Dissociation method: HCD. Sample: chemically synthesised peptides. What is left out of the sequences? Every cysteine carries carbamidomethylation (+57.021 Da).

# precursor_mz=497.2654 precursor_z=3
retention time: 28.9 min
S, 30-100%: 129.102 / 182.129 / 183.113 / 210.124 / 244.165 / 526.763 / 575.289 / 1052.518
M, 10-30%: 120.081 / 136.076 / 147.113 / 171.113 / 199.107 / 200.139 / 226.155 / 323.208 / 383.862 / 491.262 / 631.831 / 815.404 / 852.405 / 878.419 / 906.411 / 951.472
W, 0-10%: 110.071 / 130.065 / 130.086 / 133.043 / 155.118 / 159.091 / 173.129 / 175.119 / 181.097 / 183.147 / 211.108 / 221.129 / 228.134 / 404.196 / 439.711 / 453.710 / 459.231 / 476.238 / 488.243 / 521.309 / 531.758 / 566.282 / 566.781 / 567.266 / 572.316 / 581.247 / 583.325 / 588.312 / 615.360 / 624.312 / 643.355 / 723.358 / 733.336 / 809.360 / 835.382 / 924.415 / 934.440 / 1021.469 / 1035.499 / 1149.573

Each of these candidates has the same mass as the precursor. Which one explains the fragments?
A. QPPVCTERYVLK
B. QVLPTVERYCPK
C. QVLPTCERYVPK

B fits best.

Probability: 99%
Peak annotations:
y1-H2O 129.102
y1-NH3 130.086
Imm-C(cam) 133.043
Imm-Y 136.076
y1 147.113
int(PT-CO) 171.113
int(PT-H2O) 181.097
int(PT) 199.107
a2 200.139
b2-H2O 210.124
b2-NH3 211.108
y2-H2O 226.155
b2 228.134
y2 244.165
b3-H2O 323.208
y9^3+ 383.862
y3 404.196
y7^2+ 476.238
prec-H2O^3+ 491.262
b5-H2O 521.309
y8^2+ 526.763
y9-H2O^2+ 566.282
y9-NH3^2+ 566.781
y9^2+ 575.289
y10^2+ 631.831
y5 723.358
y6-NH3 835.382
y6 852.405
y7-NH3 934.440
y7 951.472
y8-NH3 1035.499
y8 1052.518
y9 1149.573